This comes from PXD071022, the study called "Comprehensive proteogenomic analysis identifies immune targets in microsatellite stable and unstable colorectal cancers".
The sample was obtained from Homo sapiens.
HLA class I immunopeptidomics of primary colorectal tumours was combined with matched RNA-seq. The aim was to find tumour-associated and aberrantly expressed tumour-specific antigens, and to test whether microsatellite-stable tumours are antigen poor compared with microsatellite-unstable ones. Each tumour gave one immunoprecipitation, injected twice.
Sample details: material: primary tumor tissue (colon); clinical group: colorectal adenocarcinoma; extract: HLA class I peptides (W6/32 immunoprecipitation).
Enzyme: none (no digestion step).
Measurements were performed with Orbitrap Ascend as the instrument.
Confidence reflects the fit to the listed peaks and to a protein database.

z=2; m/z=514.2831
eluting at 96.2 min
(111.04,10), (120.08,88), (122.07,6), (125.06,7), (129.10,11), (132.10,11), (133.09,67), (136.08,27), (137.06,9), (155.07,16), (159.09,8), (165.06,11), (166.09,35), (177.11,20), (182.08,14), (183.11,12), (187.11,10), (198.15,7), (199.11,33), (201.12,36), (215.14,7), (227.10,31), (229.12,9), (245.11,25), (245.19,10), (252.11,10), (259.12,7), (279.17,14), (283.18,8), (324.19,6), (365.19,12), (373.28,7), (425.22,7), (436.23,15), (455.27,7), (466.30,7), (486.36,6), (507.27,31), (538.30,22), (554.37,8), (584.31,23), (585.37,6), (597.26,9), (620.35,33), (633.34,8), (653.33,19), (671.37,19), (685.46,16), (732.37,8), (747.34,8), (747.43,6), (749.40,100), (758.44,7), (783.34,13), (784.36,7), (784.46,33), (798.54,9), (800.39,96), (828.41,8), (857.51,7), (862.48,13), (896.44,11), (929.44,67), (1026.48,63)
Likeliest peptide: NHLAAIEIF (prob. 99%)
PTMs: none
Molecular formula: C48H74N12O13
Share of listed intensity explained: 29%
Bonds covered: 7 of 8
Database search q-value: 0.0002
Source protein: NEDD4-binding protein 2 (N4BP2, Q86UW6)
Position in protein: 1670-1678
Organism: Homo sapiens
Matched peaks: 749.40 b7 | 120.08 immonium F | 166.09 y1 | 620.35 b6 | 507.27 b5 | 436.23 b4 | 279.17 y2 | 862.48 b8 | 365.19 b3 | 252.11 b2 | 732.37 b7-17 | 758.44 y7-18